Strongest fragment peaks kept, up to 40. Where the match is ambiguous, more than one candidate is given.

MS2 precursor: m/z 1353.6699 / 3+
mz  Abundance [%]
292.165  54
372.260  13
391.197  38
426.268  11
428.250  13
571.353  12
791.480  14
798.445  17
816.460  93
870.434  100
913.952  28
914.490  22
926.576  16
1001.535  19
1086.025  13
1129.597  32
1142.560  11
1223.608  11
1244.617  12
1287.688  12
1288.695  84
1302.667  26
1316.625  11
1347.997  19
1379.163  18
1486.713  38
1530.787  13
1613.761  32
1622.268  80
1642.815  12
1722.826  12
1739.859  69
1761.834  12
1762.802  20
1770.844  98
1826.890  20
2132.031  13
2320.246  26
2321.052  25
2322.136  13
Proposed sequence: INYKPSIPSSNTPTSTSLNETSPGVNQDQSSQQAQKPK - strong
PTMs: none
Monoisotopic mass: 4057.9829 Da
Matched intensity: 77%
Bonds covered: 16 of 37
Taxon: Nasonia vitripennis
Residues the ladder does not order: I1-Y3, P5-I7, P8-T12, P13-S17, N19-E20, G24-V25, N26-Q27, S30-Q33, A34-Q35, K36-K38
Peak assignments:
| m/z | ion |
|---|---|
| 870.434 | y16^2 |
| 1770.844 | y34^2 |
| 816.460 | b7 |
| 1622.268 | y31^2 |
| 1739.859 | y16 |
| 292.165 | int. YK |
| 391.197 | b3 |
| 1486.713 | y13 |
| 1129.597 | y10 |
| 1613.761 | y31-NH3^2 |
| 913.952 | y17^2 |
| 1302.667 | b12 |
| 1826.890 | y17 |
| 1001.535 | y9 |
| 1347.997 | prec-NH3^3 |
| 1379.163 | y26^2 |
| 798.445 | b7-H2O |
| 2132.031 | b20 |
| 1086.025 | y20^2 |
| 372.260 | y3 |
| 571.353 | y5 |
| 1761.834 | y34-H2O^2 |
| 1642.815 | y15 |
| 1244.617 | y11 |
| 1722.826 | y16-NH3 |
| 1142.560 | y21^2 |
| 426.268 | int. KPSI |
| 1223.608 | y35^3 |

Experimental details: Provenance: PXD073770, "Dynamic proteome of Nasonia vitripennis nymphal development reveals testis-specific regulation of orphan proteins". Species sampled: Nasonia vitripennis. Proteolytic enzyme: trypsin. Analysis was carried out on Q Exactive HF.